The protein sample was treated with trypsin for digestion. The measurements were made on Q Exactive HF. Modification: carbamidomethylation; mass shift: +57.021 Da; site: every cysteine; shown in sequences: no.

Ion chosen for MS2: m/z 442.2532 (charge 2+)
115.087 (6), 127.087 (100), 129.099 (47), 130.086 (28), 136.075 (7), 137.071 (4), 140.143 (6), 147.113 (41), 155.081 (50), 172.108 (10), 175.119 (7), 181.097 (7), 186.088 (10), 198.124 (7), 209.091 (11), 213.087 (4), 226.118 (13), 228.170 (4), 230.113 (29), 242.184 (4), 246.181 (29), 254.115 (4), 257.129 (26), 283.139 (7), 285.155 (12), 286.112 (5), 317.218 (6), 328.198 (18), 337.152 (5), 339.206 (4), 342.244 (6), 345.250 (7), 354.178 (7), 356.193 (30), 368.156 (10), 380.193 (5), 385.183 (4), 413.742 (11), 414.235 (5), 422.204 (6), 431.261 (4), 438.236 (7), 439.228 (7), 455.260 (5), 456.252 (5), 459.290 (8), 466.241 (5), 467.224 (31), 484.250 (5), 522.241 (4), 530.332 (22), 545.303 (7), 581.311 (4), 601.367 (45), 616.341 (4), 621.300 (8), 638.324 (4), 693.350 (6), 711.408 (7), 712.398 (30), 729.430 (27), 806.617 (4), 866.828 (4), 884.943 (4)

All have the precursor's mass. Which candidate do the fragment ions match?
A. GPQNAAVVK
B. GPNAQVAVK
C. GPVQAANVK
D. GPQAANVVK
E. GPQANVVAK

D, that is, GPQAANVVK. Matched b and y ions stand at 9 for A, 7 for B, 7 for C, 12 for D and 9 for E.

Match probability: 0.99
What each peak is:
a2	127.087
y1-NH3	130.086
b2-H2O	137.071
y1	147.113
b2	155.081
internal AN	186.088
internal PQ-CO	198.124
internal PQ	226.118
y2-H2O	228.170
y2	246.181
b3	283.139
internal ANV	285.155
b4-NH3	337.152
y3	345.250
b4	354.178
internal AANV	356.193
internal QAAN	385.183
y8^2	413.742
y4	459.290
y5	530.332
y6	601.367
b7-NH3	621.300
b7	638.324
y7-NH3	712.398
y7	729.430